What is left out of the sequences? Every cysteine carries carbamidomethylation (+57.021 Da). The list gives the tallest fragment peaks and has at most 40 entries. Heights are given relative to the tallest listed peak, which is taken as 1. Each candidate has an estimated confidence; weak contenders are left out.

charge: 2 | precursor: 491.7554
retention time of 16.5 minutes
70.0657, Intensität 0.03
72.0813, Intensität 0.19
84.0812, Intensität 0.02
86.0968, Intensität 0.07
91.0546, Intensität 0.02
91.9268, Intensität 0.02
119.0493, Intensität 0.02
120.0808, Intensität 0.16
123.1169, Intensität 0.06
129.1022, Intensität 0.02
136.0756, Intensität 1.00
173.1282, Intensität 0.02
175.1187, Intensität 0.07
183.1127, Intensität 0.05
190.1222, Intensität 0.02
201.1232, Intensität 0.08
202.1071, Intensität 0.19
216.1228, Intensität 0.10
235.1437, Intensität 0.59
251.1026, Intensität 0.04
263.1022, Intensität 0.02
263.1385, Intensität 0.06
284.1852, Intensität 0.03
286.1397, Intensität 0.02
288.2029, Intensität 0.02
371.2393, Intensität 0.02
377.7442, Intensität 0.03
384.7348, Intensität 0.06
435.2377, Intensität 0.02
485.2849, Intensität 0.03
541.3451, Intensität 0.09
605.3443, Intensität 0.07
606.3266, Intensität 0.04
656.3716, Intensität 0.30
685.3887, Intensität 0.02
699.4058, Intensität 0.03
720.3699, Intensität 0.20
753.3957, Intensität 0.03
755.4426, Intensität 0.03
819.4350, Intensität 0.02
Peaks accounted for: 175.1187 y(1) +R; 288.2029 y(2) +I; 435.2377 y(3) +M[+15.9949]; 605.3443 y(5) +GI; 720.3699 y(6) +D; 819.4350 y(7) +V; 263.1385 b(2) +YV; 371.2393 y(3)-CH4SO; 541.3451 y(5)-CH4SO; 656.3716 y(6)-CH4SO; 755.4426 y(7)-CH4SO; 235.1437 a(2); 286.1397 internal-DGI; 72.0813 V immonium; 86.0968 L/I immonium; 136.0756 Y immonium
Best match: YVDGIM[+15.9949]IR
P(correct): 99%
Mods: oxidation on M6
Monoisotopic mass: 981.4954 Da
Mass error: +0.9 ppm
Measured neutral mass: 981.496 Da
Stretches of unproven order: G4-I5

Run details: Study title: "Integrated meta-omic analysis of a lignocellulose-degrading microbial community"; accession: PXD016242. Conditions of this sample: organism: SEM1b microbial consortium (Ruminiclostridium thermocellum, Coprothermobacter proteolyticus, Methanothermobacter thermautotrophicus and others); material: cells from culture; medium: spruce cellulose medium; time: 18 h. Proteolytic enzyme: trypsin. MS instrument: Q Exactive | fragmentation: HCD.